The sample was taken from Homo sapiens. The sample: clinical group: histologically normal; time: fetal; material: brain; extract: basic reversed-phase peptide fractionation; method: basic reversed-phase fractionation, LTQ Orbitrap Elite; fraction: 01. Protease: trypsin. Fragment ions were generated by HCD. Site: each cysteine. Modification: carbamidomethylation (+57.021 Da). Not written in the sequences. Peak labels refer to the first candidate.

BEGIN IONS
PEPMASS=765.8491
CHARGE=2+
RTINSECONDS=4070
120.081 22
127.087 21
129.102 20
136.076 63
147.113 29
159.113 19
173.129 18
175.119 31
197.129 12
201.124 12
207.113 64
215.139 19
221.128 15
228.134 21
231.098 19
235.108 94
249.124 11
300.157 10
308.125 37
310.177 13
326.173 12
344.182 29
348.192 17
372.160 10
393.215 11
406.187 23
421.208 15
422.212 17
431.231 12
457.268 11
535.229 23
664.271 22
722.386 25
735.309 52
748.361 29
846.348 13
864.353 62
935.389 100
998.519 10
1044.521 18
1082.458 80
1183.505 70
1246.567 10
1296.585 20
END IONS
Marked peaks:
- 175.12: y1
- 406.19: y3
- 535.23: y4
- 664.27: y5
- 735.31: y6
- 864.35: y7
- 935.39: y8
- 1082.46: y9
- 1183.51: y10
- 1296.59: y11
- 235.11: b2
- 348.19: b3
- 846.35: y7-H2O
- 431.23: b4-H2O
- 207.11: a2
- 197.13: internal LT-H2O
- 215.14: internal LT
- 221.13: internal TF-CO
- 249.12: internal TF
- 120.08: immonium F
- 136.08: immonium Y
Sequence: YALTFAEAQ[+0.9840]EACR
Estimated probability: 99%
Theoretical neutral mass: 1529.6820 Da
Intensity explained: 66%
Bonds covered: 10 of 12
From protein: Neurocan core protein (NCAN, O14594)
Location: 171-183
Taxon: Homo sapiens
Stretches of unproven order: Y1-A2, A11-C12